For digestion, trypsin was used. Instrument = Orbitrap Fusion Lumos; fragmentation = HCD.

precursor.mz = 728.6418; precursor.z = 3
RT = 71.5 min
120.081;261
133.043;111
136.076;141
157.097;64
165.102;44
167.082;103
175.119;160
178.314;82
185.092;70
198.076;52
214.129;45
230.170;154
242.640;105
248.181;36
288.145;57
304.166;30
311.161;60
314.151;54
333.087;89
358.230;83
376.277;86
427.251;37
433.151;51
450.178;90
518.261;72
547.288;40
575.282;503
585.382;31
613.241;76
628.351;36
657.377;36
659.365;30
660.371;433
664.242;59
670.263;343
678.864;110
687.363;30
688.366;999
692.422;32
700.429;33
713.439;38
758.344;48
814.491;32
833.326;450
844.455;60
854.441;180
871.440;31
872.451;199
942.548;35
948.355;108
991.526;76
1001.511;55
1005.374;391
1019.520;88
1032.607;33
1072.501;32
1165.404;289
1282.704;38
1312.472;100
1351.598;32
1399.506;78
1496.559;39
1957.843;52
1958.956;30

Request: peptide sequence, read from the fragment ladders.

Precursor (3+) at m/z 728.6418: neutral mass 2182.904 Da.

For the y series, read from the C-terminus and start from water plus a proton (19.018):
y1 175.119: +156.101 = R
y3 450.178: +275.059 = perhaps C(+57.02) + D (order unknown)
y4 613.241: +163.063 = Y
y5 670.263: +57.022 = G
y6 833.326: +163.063 = Y
y7 948.355: +115.029 = D
y8 1005.374: +57.019 = G
y9 1165.404: +160.030 = C(+57.02)
y10 1312.472: +147.068 = F
y11 1399.506: +87.034 = S
y12 1496.559: +97.053 = P
From the final y ion to the full peptide (MH+): 687.35 = a gap, left open

b series, N-terminal end first, starting from the mass of a proton (1.007):
b1 358.230: +357.223 = Q with the terminal +229.16
b2 518.261: +160.031 = C(+57.02)
b3 575.282: +57.021 = G
b4 688.366: +113.084 = L/I
b6 872.451: +184.085 = perhaps P + S (order unknown)
b7 1019.520: +147.069 = F
b(n) 1351.598: +332.078 = a gap, left open

The steps fix (tmt)-QC(cam)GLPSFC(cam)GDYGY[275.059 Da]R, where a mass stands for residues that they leave open. L is written for L/I.

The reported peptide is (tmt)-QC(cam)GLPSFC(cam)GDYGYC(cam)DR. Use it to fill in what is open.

- C(cam)D: calculated 275.058, observed 275.059
Its calculated mass is 2182.907 Da, and the precursor gives 2182.904.

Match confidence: 99%
Peak identities: imm(F) = 120.08; imm(C(cam)) = 133.04; imm(Y) = 136.08; internal PS-CO = 157.10; internal PS-H2O = 167.08; y1 = 175.12; internal PS = 185.09; tag ion = 230.17; internal C(cam)GD = 333.09; b1 = 358.23; y3-NH3 = 433.15; y3 = 450.18; b2 = 518.26; a3 = 547.29; b3 = 575.28; y4 = 613.24; a4 = 660.37; internal PSFC(cam)GD = 664.24; y5 = 670.26; b4 = 688.37; y6 = 833.33; a6 = 844.46; b6-H2O = 854.44; b6 = 872.45; y7 = 948.36; a7 = 991.53; b7-H2O = 1001.51; y8 = 1005.37; b7 = 1019.52; y9 = 1165.40; y10 = 1312.47; b10 = 1351.60; y11 = 1399.51; y12 = 1496.56